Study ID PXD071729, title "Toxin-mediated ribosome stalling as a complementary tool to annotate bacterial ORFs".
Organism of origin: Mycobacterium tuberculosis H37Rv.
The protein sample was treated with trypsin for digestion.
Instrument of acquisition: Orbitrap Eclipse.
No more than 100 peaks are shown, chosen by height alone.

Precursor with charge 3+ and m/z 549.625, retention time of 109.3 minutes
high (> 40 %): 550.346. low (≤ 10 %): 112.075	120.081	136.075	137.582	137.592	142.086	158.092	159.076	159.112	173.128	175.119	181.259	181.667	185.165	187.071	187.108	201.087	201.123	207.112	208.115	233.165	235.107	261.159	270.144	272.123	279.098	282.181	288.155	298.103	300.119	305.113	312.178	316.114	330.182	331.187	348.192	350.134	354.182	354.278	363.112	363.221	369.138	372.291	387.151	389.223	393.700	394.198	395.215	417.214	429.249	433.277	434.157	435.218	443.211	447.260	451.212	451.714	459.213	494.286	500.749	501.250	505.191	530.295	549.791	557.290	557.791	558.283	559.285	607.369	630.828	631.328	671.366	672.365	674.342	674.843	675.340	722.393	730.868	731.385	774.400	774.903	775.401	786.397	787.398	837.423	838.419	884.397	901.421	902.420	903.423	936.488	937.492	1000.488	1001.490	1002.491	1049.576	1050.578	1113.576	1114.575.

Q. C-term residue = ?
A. Arginine, R.

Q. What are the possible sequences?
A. VSLSFLVDDLVM[+15.9949]HR
Confidence in the match: confident

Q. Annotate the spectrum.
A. {"120.081": "imm(F)", "158.092": "y1-NH3", "159.112": "a2", "175.119": "y1", "187.108": "b2", "270.144": "internal SLS-H2O", "282.181": "b3-H2O", "288.155": "internal SLS", "312.178": "y2", "330.182": "internal LSF-H2O", "331.187": "internal LSF-H2O 13C", "348.192": "internal LSF", "393.700": "y6^2", "394.198": "y6^2 13C", "395.215": "y3-CH4SO", "443.211": "internal LVDD", "447.260": "internal SFLV", "451.212": "y7^2", "451.714": "y7^2 13C", "459.213": "y3", "494.286": "y4-CH4SO", "500.749": "y8^2", "501.250": "y8^2 13C", "557.290": "y9^2", "557.791": "y9^2 13C", "558.283": "y4", "559.285": "y4 13C", "607.369": "y5-CH4SO", "630.828": "y10^2", "631.328": "y10^2 13C", "671.366": "y5", "672.365": "y5 13C", "674.342": "y11^2", "674.843": "y11^2 13C", "675.340": "y11^2 13C2", "722.393": "y6-CH4SO", "774.400": "y13^2", "774.903": "y13^2 13C", "775.401": "y13^2 13C2", "786.397": "y6", "787.398": "y6 13C", "837.423": "y7-CH4SO", "838.419": "y7-CH4SO 13C", "884.397": "y7-NH3", "901.421": "y7", "902.420": "y7 13C", "903.423": "y7 13C2", "936.488": "y8-CH4SO", "937.492": "y8-CH4SO 13C", "1000.488": "y8", "1001.490": "y8 13C", "1002.491": "y8 13C2", "1049.576": "y9-CH4SO", "1050.578": "y9-CH4SO 13C", "1113.576": "y9", "1114.575": "y9 13C"}

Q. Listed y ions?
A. y1, y2, y3, y4, y5, y6, y7, y8, y9, y10, y11 and y13.

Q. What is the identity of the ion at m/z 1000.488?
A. At m/z 1000.488: y8, corresponding to the last 8 residues (VDDLVMHR), charge 1+.